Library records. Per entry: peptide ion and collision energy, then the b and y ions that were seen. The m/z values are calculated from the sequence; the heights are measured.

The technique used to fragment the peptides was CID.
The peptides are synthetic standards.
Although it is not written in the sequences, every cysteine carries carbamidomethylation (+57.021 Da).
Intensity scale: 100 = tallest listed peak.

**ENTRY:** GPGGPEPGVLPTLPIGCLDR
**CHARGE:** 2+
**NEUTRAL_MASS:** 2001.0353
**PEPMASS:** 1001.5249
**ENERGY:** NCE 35
495.22|14 [b6]
563.26|2 [y4]
592.27|2 [b7]
620.28|7 [y5]
649.29|3 [b8]
733.37|2 [y6]
748.36|19 [b9]
754.42|14 [y14²⁺]
830.42|62 [y7]
861.45|41 [b10]
867.47|10 [y16²⁺]
895.98|3 [y17²⁺]
924.49|6 [y18²⁺]
943.50|7 [y8]
958.50|3 [b11]
973.01|1 [y19²⁺]
1044.55|4 [y9]
1059.55|3 [b12]
1141.60|100 [y10]
1172.63|27 [b13]
1254.69|53 [y11]
1353.76|5 [y12]
1382.77|4 [b15]
1410.78|4 [y13]
1507.83|48 [y14]
1827.93|3 [b19]
1847.97|2 [y18]
END

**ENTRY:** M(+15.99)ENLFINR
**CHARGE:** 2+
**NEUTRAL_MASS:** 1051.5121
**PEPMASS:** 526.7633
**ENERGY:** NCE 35
175.12|5 [y1]
277.09|26 [b2]
289.16|57 [y2]
388.72|1 [y6²⁺]
391.13|25 [b3]
402.25|68 [y3]
453.25|6 [y7²⁺]
504.21|53 [b4]
549.31|100 [y4]
651.28|21 [b5]
662.40|41 [y5]
764.36|14 [b6]
776.44|65 [y6]
878.41|4 [b7]
905.48|5 [y7]
END

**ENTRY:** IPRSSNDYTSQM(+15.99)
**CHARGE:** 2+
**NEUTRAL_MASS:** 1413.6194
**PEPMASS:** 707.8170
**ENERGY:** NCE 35
294.11|20 [y2]
328.18|14 [b6²⁺]
367.25|11 [b3]
381.14|37 [y3]
454.28|4 [b4]
467.22|1 [b8²⁺]
482.19|35 [y4]
517.75|5 [b9²⁺]
541.31|5 [b5]
561.26|3 [b10²⁺]
602.75|5 [y10²⁺]
625.29|37 [b11²⁺]
645.25|37 [y5]
651.27|64 [y11²⁺]
655.35|20 [b6]
760.28|5 [y6]
770.38|74 [b7]
874.32|3 [y7]
933.44|100 [b8]
961.36|2 [y8]
1034.49|93 [b9]
1048.39|10 [y9]
1121.52|46 [b10]
1204.49|5 [y10]
1249.58|63 [b11]
1301.54|2 [y11]
END

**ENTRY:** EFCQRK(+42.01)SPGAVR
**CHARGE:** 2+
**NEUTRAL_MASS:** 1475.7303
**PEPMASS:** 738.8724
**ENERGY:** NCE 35
274.19|2 [y2]
277.12|1 [b2]
345.22|2 [y3]
402.25|3 [y4]
437.15|2 [b3]
456.77|2 [y8²⁺]
499.30|27 [y5]
520.80|4 [y9²⁺]
566.76|2 [b9²⁺]
586.33|24 [y6]
600.82|5 [y10²⁺]
602.28|4 [b10²⁺]
651.82|2 [b11²⁺]
674.35|100 [y11²⁺]
721.31|37 [b5]
756.44|18 [y7]
891.41|6 [b6]
978.45|13 [b7]
1075.50|1 [b8]
1132.52|2 [b9]
1203.56|5 [b10]
1302.63|16 [b11]
END

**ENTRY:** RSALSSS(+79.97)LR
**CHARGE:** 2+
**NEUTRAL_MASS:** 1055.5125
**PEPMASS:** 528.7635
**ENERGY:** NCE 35
175.12|10 [y1]
244.14|11 [b2]
258.15|2 [b5²⁺]
271.62|3 [y4²⁺]
288.20|100 [y2]
301.67|1 [b6²⁺]
315.18|4 [b3]
371.68|1 [y6²⁺]
385.17|2 [b7²⁺]
407.20|2 [y7²⁺]
428.26|11 [b4]
441.71|5 [b8²⁺]
450.71|4 [y8²⁺]
455.20|7 [y3]
515.29|5 [b5]
542.23|1 [y4]
602.33|4 [b6]
629.27|5 [y5]
742.35|5 [y6]
769.32|7 [b7]
813.39|6 [y7]
882.41|4 [b8]
900.42|3 [y8]
END

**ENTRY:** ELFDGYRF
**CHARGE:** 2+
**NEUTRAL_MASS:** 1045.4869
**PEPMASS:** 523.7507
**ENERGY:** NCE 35
166.09|9 [y1]
243.13|11 [b2]
322.19|100 [y2]
329.15|2 [y5²⁺]
390.20|6 [b3]
402.69|45 [y6²⁺]
441.21|13 [b7²⁺]
459.23|14 [y7²⁺]
485.25|35 [y3]
505.23|66 [b4]
542.27|74 [y4]
562.25|1 [b5]
657.30|64 [y5]
725.31|8 [b6]
804.37|45 [y6]
881.42|4 [b7]
917.45|2 [y7]
END

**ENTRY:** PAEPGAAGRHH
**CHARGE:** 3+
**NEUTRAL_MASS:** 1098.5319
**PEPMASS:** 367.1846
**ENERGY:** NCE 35
156.08|34 [y1]
169.10|24 [b2]
253.63|3 [y4²⁺]
289.15|13 [y5²⁺]
293.14|1 [y2]
298.14|31 [b3]
324.67|5 [y6²⁺]
353.18|5 [y7²⁺]
395.19|2 [b4]
401.71|100 [y8²⁺]
404.21|4 [b9²⁺]
449.24|3 [y3]
452.21|5 [b5]
466.23|34 [y9²⁺]
472.74|90 [b10²⁺]
501.75|57 [y10²⁺]
506.26|13 [y4]
523.25|8 [b6]
577.30|7 [y5]
648.33|4 [y6]
705.35|2 [y7]
802.41|2 [y8]
807.41|2 [b9]
END